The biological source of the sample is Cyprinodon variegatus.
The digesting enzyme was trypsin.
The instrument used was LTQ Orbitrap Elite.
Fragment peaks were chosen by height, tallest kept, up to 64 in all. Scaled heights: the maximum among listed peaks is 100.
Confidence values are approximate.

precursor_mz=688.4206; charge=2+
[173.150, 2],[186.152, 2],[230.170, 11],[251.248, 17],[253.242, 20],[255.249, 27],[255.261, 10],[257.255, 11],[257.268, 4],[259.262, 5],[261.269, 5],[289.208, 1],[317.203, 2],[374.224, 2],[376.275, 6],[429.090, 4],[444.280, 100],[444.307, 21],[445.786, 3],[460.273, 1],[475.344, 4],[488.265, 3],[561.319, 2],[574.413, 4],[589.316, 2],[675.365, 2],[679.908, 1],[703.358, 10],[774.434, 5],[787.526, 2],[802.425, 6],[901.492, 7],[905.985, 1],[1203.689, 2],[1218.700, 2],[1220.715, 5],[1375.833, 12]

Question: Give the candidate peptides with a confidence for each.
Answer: (+229.16)-SGNTNVVVK(+229.16) (prob. 99%)

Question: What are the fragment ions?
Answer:
  376.275 y1 +K(+229.16)
  475.344 y2 +V
  574.413 y3 +V
  787.526 y5 +NV
  317.203 b1 +(+229.16)-S
  374.224 b2 +G
  488.265 b3 +N
  589.316 b4 +T
  703.358 b5 +N
  802.425 b6 +V
  901.492 b7 +V
  289.208 a1
  460.273 a3
  561.319 a4
  675.365 a5
  774.434 a6
  679.908 precursor-NH3^2+
  1375.833 precursor
  230.170 tag ion

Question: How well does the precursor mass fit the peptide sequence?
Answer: theoretical_mz=688.4191; error=+2.2 ppm.